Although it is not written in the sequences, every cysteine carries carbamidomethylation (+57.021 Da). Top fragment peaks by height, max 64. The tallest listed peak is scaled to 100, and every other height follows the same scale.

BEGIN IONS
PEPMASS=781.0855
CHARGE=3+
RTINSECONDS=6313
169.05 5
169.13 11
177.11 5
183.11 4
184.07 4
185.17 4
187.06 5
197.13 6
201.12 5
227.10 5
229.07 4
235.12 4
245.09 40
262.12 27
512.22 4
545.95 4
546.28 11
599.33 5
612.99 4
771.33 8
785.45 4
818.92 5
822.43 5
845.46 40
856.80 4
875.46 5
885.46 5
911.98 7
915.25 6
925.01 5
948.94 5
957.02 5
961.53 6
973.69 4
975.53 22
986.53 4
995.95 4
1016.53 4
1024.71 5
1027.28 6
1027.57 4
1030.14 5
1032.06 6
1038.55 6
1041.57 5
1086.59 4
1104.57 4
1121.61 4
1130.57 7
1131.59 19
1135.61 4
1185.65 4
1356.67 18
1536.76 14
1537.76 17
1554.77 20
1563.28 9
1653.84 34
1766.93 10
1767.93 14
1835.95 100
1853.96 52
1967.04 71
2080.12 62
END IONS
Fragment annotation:
int(TV-H2O): 183.11
int(TV): 201.12
int(PE): 227.10
y2: 262.12
int(PGMPE): 512.22
b16-NH3^2: 818.92
b8: 845.46
b17-NH3^2: 875.46
b20-NH3^2: 1032.06
b11: 1130.57
b13: 1356.67
b15-H2O: 1536.76
b15-NH3: 1537.76
b15: 1554.77
b16: 1653.84
b17: 1766.93
b17 isotope: 1767.93
b18-H2O: 1835.95
b18: 1853.96
b19: 1967.04
b20: 2080.12
Candidate: LGFKRGADPGMPEPTVLSLLWG
P(correct): 90%
Chemical formula: C108H169N27O29S
Precursor mass error: +2.0 ppm
Source protein: Mitochondrial import receptor subunit TOM7 homolog (TOMM7, Q9P0U1)
Species: Homo sapiens
Measured neutral mass: 2340.235 Da
Residues whose order the peaks leave open: L1-D8, P9-M11, P12-E13, P14-T15, W21-G22

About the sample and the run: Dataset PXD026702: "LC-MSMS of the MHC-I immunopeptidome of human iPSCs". Derived from Homo sapiens. The study profiles MHC class I-presented peptides of human induced pluripotent stem cells to find pluripotency-associated peptides that could serve as shared tumor-specific antigens. Three iPSC lines were analysed either untreated or after interferon gamma treatment to raise MHC-I levels, each in two technical injections. Undigested sample; no protease applied. Mass spectrometer: Q Exactive HF.